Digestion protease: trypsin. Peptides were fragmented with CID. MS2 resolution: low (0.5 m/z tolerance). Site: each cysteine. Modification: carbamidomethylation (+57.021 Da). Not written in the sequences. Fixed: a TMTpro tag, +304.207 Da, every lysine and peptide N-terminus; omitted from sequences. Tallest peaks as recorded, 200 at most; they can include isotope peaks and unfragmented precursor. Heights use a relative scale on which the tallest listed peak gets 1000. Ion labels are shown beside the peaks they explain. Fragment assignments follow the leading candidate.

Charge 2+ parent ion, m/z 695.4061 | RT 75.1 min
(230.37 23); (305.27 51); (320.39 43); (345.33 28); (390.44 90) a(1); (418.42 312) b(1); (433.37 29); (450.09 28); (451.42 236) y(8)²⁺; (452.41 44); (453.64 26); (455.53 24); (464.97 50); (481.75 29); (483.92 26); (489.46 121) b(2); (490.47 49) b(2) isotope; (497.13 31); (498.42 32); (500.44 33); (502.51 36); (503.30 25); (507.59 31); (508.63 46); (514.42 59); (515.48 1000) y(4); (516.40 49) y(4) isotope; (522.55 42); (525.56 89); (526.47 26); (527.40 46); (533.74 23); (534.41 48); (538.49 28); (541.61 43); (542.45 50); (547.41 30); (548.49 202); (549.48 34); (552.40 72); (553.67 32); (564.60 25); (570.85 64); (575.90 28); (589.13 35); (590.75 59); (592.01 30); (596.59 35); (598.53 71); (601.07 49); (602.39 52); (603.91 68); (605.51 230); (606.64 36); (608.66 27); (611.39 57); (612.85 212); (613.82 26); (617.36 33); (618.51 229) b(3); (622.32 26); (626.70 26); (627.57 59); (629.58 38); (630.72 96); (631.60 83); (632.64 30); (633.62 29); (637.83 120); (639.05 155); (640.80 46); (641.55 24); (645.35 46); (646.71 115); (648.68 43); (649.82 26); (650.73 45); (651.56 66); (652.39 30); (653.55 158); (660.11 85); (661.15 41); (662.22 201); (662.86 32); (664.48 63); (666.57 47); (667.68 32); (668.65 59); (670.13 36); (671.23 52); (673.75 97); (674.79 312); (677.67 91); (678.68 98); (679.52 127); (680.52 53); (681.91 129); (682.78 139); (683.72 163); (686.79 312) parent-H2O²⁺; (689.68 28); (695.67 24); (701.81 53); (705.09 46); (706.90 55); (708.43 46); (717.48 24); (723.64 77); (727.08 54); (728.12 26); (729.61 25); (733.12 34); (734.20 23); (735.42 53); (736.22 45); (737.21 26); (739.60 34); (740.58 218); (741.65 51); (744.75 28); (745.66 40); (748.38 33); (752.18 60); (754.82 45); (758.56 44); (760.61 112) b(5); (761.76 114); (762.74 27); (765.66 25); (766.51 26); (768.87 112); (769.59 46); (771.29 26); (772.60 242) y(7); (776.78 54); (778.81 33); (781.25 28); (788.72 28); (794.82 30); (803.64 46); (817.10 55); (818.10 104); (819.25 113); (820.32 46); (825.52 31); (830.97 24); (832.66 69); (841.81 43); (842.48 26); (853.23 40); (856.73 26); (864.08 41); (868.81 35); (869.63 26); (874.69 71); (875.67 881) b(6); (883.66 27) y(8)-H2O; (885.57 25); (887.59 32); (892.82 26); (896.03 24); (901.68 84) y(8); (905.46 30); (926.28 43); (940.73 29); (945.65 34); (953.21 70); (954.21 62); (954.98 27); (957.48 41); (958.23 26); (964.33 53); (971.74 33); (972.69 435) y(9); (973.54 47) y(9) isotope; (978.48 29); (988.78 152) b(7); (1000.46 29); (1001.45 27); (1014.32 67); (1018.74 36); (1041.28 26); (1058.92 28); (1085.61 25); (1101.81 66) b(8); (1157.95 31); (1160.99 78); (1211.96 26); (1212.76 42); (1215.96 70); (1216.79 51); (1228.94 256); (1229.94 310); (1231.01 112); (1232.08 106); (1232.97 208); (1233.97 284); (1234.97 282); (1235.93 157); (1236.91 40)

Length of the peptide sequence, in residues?
It contains 10 residues.

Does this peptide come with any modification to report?
No reportable modification.

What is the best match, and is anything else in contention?
#1 LAEAADLLNR - 99%

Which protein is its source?
TPR and ankyrin repeat-containing protein 1 (TRANK1, O15050), residues 1905 to 1914.